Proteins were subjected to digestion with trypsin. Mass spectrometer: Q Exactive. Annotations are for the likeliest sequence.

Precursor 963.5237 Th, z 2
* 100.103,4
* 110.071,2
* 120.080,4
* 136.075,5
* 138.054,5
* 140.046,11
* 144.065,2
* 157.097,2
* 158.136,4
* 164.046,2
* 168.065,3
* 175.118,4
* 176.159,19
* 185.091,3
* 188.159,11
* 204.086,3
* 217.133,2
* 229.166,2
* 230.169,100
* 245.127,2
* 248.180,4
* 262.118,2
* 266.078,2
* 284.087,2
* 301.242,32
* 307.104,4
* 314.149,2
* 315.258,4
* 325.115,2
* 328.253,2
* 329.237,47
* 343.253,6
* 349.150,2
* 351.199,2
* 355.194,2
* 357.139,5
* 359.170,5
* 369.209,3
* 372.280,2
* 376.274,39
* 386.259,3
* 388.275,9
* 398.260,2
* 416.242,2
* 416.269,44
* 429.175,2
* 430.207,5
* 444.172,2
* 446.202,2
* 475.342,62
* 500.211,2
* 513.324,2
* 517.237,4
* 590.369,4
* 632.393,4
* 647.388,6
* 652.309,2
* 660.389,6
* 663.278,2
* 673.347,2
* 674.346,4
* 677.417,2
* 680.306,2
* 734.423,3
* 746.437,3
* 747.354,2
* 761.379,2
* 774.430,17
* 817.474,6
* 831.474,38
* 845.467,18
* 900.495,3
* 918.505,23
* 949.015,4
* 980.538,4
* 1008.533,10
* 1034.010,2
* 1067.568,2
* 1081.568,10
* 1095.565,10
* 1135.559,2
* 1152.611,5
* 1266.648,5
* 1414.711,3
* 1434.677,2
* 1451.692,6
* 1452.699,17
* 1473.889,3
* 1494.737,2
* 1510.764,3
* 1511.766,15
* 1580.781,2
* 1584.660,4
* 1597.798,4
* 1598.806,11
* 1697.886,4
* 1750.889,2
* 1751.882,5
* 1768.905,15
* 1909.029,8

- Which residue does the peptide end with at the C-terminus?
  Lysine, written K.

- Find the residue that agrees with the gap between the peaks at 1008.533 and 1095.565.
  Taking the difference yields 87.032, in agreement with serine (S), residue mass 87.032.

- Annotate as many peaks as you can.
  376.274 -> y1 | 475.342 -> y2 | 590.369 -> y3 | 647.388 -> y4 | 734.423 -> y5 | 831.474 -> y6 | 918.505 -> y7 | 1081.568 -> y8 | 1152.611 -> y9 | 1266.648 -> y10 | 1510.764 -> y12 | 1597.798 -> y13 | 329.237 -> b1 | 416.269 -> b2 | 513.324 -> b3 | 660.389 -> b4 | 774.430 -> b5 | 845.467 -> b6 | 1008.533 -> b7 | 1095.565 -> b8 | 1451.692 -> b12 | 900.495 -> y7-18 | 1580.781 -> y13-17 | 398.260 -> b2-18 | 1434.677 -> b12-17 | 301.242 -> a1 | 388.275 -> a2 | 632.393 -> a4 | 746.437 -> a5 | 817.474 -> a6 | 980.538 -> a7 | 1067.568 -> a8 | 157.097 -> internal SP-28 | 185.091 -> internal SP | 217.133 -> internal PF-28 | 245.127 -> internal PF | 262.118 -> internal FN | 349.150 -> internal NAY | 357.139 -> internal PSGD | 359.170 -> internal PFN | 430.207 -> internal PFNA | 446.202 -> internal SPFN | 680.306 -> internal PFNAYS | 120.080 -> immonium F | 136.075 -> immonium Y | 230.169 -> whole tag

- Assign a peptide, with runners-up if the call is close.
  [TMT6plex]-VSPFNAYSPSGDVK[TMT6plex] (0.99)

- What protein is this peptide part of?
  Aminopeptidase NAALADL1 (NEMVEDRAFT_v1g99196, A7RZU1), residues 80 to 93.

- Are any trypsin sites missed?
  It has none.

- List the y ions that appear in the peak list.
  y1, y2, y3, y4, y5, y6, y7, y8, y9, y10, y12 and y13.

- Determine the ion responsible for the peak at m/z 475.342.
  Assignment for m/z 475.342: y2, i.e. the last 2 residues (VK), charge 1+.